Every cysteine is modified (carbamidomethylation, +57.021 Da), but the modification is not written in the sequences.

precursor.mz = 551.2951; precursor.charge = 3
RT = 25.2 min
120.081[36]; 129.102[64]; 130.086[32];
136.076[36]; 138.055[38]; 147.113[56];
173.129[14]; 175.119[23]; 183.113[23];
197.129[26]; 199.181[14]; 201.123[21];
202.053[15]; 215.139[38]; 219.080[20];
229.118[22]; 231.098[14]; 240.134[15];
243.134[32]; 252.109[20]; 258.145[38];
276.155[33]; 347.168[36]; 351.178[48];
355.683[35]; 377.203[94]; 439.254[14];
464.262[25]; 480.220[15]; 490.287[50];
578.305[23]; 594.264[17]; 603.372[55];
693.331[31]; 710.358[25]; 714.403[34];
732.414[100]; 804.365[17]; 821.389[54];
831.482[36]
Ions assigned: 147.113 -> y1 +K; 276.155 -> y2 +E; 377.203 -> y3 +T; 490.287 -> y4 +L; 603.372 -> y5 +L; 732.414 -> y6 +E; 831.482 -> y7 +V; 351.178 -> b3 +VNH; 464.262 -> b4 +L; 578.305 -> b5 +N; 693.331 -> b6 +D; 347.168 -> b6++; 821.389 -> b7 +Q; 129.102 -> y1-H2O; 130.086 -> y1-NH3; 258.145 -> y2-H2O; 714.403 -> y6-H2O; 804.365 -> b7-NH3; 197.129 -> LT-H2O internal; 201.123 -> VE-CO internal; 215.139 -> LT internal; 229.118 -> VE internal; 231.098 -> TE internal; 243.134 -> EL internal; 252.109 -> NH internal; 480.220 -> HLND internal
Best match: VNHLNDQVELLTEK, probability 99%
Precursor error: +3.5 ppm
Intensity explained: 76%
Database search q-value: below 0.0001
Protein match: Membrane protein (VSAL_II0435, B6ER59)
Precursor neutral mass: 1650.863 Da
Order not shown by the fragments: V1-H3

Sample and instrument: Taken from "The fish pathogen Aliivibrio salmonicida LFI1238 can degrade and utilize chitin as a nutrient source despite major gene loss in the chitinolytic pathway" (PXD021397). Organism(s): Aliivibrio salmonicida LFI1238. Experimental condition: strain: LFI1238; medium: minimal medium with 1% beta-chitin as sole carbon source; time: mid-exponential phase. Proteolysis: trypsin. The mass spectrometer used was Q Exactive, with HCD as the fragmentation method.